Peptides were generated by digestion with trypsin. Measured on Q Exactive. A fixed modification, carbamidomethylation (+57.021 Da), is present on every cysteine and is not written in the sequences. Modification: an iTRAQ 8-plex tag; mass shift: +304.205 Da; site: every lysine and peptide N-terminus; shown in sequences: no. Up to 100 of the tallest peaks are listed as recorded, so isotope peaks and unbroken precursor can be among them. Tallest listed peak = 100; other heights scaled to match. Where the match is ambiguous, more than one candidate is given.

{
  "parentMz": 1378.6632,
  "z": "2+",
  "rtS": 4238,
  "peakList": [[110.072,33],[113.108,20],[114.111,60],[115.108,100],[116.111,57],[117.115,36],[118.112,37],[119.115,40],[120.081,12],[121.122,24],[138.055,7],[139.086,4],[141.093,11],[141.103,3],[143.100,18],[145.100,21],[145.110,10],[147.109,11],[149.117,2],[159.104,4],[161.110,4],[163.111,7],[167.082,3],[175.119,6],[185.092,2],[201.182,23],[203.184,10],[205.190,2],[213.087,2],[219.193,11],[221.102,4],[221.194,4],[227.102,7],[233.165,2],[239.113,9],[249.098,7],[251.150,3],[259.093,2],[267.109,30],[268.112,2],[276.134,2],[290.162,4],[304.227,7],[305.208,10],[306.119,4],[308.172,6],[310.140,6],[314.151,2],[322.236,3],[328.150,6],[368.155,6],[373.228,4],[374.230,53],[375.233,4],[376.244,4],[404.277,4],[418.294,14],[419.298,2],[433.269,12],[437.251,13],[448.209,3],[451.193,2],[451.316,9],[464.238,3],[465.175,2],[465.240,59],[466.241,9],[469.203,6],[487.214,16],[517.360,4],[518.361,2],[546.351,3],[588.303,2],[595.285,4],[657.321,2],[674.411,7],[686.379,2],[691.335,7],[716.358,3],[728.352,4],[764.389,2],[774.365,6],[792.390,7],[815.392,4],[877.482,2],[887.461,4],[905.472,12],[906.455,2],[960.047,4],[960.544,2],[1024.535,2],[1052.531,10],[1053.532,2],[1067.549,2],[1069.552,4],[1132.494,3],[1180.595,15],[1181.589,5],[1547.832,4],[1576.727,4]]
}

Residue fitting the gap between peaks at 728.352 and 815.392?
Peak-to-peak difference 87.040; matches serine (S), residue mass 87.032.

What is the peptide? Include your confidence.
CPETLFQPSFIGMESAGIHETT
Probability correct: 99%

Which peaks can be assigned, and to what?
110.072 -> immonium H, 113.108 -> reporter ion, 114.111 -> reporter ion, 115.108 -> reporter ion, 116.111 -> reporter ion, 117.115 -> reporter ion, 118.112 -> reporter ion, 119.115 -> reporter ion, 121.122 -> reporter ion, 308.172 -> GIH internal, 310.140 -> PET-18 internal, 328.150 -> PET internal, 368.155 -> HET internal, 437.251 -> a1, 465.240 -> b1, 466.241 -> b1+i, 469.203 -> y4-18, 487.214 -> y4, 588.303 -> PETLF internal, 657.321 -> y6, 691.335 -> b3, 716.358 -> PETLFQ internal, 728.352 -> y7, 764.389 -> a4, 774.365 -> b4-18, 792.390 -> b4, 815.392 -> y8, 887.461 -> b5-18, 905.472 -> b5, 1024.535 -> a6, 1052.531 -> b6, 1053.532 -> b6+i, 1132.494 -> y11, 1180.595 -> b7, 1181.589 -> b7+i, 1576.727 -> y15

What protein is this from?
Actin, alpha skeletal muscle (ACTA1, P68133), residues 259 to 280 (not unique: other genes encoding it, 3).

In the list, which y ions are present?
y4, y6, y7, y8, y11 and y15.

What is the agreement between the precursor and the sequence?
theoretical_mz=1378.6643; error=-0.8 ppm.

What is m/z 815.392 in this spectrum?
That's y8 at m/z 815.392, in other words the last 8 residues (SAGIHETT), charge 1+.